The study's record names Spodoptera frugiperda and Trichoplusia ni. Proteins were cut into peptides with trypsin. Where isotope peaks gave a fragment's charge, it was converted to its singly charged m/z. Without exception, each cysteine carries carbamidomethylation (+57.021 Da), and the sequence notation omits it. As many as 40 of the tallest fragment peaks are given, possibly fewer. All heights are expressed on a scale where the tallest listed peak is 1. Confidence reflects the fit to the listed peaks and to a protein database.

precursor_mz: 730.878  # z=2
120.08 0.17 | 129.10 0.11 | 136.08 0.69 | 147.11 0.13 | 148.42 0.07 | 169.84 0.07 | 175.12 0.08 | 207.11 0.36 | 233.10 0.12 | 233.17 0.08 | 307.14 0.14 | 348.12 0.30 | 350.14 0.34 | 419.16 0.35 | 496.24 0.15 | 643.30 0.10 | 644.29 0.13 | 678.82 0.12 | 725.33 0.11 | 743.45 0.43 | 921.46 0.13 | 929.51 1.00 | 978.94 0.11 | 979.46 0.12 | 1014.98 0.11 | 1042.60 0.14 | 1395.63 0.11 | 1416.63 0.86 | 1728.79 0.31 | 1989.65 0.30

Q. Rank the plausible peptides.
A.
  MTDAIGEPILLCK, 0.99

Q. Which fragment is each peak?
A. 147.11 y1, 307.14 y2, 743.45 y6, 929.51 y8, 1042.60 y9, 233.10 b2, 348.12 b3, 419.16 b4, 129.10 y1-H2O